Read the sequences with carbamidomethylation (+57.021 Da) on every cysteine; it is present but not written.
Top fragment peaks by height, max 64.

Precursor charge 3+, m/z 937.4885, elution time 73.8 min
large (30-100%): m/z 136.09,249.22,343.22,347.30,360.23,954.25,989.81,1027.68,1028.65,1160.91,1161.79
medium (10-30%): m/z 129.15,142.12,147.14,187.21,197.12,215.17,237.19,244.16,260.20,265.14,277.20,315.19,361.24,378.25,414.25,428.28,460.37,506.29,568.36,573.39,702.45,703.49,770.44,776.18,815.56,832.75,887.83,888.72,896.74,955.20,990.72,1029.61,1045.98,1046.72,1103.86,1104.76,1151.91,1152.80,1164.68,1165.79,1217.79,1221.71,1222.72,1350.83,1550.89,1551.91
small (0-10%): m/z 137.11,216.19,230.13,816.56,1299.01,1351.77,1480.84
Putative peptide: ITYINDLADQLAEEGHPDIELISLK, near certain
Mods: none; Formula: C125H200N30O43; Calculated monoisotopic mass: 2809.4386 Da; Precursor error: +1.8 ppm; Matched intensity: 65%; Bonds covered: 20 of 24; Residues the ladder does not order: I1-T2, D6-L7, A12-E13, P17-D18
Assigned peaks:
129.15  y1-18
136.09  imm(Y)
147.14  y1
187.21  a2
197.12  b2-18
215.17  b2
260.20  y2
347.30  y3
360.23  b3-18
361.24  b3-18 M+1
378.25  b3
460.37  y4
573.39  y5
702.45  y6
776.18  y14^2
815.56  y7
816.56  y7 M+1
832.75  y15^2
896.74  y16^2
954.25  y17^2
989.81  y18^2
1027.68  y9
1028.65  y9 M+1
1045.98  y19^2 or b19-18^2
1103.86  y20^2
1160.91  y21^2
1164.68  y10
1221.71  y11
1222.72  y11 M+1
1299.01  y23^2
1350.83  y12
1351.77  y12 M+1
1550.89  y14
1551.91  y14 M+1

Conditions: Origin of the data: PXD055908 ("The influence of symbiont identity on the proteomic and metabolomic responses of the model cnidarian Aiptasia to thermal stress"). The biological source of the sample is Exaiptasia diaphana. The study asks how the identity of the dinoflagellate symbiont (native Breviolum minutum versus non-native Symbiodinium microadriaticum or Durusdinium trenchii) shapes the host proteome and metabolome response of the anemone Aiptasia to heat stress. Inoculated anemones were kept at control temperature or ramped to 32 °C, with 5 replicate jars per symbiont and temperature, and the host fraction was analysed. Experimental condition: material: host tissue fraction (symbionts removed). Enzyme used for proteolysis: trypsin. Measured on Orbitrap Fusion Lumos (HCD). Fragment m/z values are accurate only to about 0.5.